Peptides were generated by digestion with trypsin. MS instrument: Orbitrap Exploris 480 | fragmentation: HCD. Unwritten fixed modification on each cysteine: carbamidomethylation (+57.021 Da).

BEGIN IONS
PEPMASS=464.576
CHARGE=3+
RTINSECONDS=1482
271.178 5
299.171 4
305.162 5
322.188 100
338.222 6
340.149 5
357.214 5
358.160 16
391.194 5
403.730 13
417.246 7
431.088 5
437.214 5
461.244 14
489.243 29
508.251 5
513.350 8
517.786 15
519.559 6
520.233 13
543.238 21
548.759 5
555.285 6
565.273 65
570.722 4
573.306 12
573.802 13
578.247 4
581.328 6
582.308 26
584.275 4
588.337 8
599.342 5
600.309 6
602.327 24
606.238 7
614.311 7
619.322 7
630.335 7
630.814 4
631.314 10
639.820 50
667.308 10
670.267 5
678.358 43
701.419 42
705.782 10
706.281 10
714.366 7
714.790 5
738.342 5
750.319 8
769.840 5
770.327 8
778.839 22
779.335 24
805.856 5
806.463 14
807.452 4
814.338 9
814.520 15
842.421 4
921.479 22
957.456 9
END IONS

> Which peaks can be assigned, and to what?
322.19	y2 +FR
437.21	y3 +D
508.25	y4 +A
565.27	y5 +G
678.36	y6 +L
403.73	y7^2 +K
921.48	y8 +D
461.24	y8^2
517.79	y9^2 +I
582.31	y10^2 +E
639.82	y11^2 +D
358.16	b3 +LDE
714.37	b6 +IDK
305.16	y2-NH3
573.31	y10-H2O^2
630.81	y11-H2O^2
340.15	b3-H2O
357.21	IDK internal
573.80	y10-H2O^2 M+1

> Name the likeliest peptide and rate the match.
1. LDEIDKLGADFR 99%

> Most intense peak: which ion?
The peak at m/z 322.188 is the ion y2, which here means the last 2 residues (FR), charge 1+.